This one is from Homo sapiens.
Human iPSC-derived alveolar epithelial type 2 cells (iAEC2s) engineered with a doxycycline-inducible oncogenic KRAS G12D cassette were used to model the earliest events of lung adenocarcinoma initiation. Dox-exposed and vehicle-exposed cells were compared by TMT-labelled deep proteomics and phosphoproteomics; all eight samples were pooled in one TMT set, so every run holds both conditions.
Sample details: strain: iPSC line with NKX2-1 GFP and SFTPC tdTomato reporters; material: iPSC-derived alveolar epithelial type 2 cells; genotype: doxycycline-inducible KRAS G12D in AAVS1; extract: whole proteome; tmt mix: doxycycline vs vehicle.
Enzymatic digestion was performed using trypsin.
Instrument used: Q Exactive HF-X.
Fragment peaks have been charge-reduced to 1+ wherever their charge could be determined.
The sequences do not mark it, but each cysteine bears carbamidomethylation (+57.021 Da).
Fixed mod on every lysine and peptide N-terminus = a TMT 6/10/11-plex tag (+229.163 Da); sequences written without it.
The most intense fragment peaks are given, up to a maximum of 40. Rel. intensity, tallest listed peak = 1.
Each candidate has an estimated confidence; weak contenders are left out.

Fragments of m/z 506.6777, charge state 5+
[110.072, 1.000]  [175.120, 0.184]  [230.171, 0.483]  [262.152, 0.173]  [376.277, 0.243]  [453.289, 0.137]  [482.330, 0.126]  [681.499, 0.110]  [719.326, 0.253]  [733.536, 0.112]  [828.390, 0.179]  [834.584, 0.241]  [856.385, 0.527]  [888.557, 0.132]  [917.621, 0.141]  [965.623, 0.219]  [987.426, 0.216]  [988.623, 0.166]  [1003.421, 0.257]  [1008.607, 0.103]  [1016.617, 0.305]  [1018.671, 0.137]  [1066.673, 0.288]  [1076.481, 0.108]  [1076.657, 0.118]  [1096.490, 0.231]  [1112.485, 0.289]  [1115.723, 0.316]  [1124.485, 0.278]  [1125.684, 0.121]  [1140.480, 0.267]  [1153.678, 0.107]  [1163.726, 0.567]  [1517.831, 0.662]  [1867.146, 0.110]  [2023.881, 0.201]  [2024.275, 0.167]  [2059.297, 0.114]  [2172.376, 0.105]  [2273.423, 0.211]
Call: CVDDHM[Oxidation]HLIPTMTKK
Match probability: 98%
Elemental formula: C101[13C]12H188N25[15N]3O30S3; Theoretical neutral mass: 2528.3522 Da; Mass error: -0.0 ppm; Share of listed intensity explained: 52%; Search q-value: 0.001; Protein match: Protein FAM136A (FAM136A, Q96C01); Observed mass: 2528.352 Da
Assignments: y1 376.28, y2 733.54, y3 834.58, y4 965.62, y5 1066.67, y6 1163.73, b4 719.33, b5 856.39, b6 1003.42, b7 1140.48, b7-CH4SO 1076.48, a5 828.39, a7 1112.49, imm. H 110.07, intact tag 230.17